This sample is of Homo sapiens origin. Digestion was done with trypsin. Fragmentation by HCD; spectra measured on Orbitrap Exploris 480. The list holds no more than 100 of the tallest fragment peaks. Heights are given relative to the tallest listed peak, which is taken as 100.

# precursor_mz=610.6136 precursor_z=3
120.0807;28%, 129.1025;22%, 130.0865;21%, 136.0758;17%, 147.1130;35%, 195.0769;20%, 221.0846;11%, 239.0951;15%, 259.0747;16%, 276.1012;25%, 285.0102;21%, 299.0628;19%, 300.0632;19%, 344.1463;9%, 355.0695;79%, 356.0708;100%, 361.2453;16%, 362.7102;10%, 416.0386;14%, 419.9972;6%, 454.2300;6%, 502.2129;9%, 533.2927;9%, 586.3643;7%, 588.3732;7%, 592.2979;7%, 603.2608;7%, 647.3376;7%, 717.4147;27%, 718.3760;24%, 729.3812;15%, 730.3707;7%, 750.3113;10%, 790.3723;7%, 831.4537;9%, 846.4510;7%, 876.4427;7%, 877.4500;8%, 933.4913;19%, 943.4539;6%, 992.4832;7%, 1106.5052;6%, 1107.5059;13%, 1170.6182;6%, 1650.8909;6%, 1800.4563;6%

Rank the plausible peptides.
QM(ox)PFTEM(ox)SEENITIK 0.99

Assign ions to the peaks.
120.0807 immonium F | 129.1025 y1-H2O | 130.0865 y1-NH3 | 147.1130 y1 | 259.0747 b2-NH3 | 276.1012 b2 | 361.2453 y3 | 502.2129 b4-H2O | 588.3732 y5 | 603.2608 b5-H2O | 717.4147 y6 | 750.3113 b6 | 846.4510 y7 | 933.4913 y8

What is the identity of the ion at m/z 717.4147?
It is y6 at m/z 717.4147: the last 6 residues (ENITIK), charge 1+.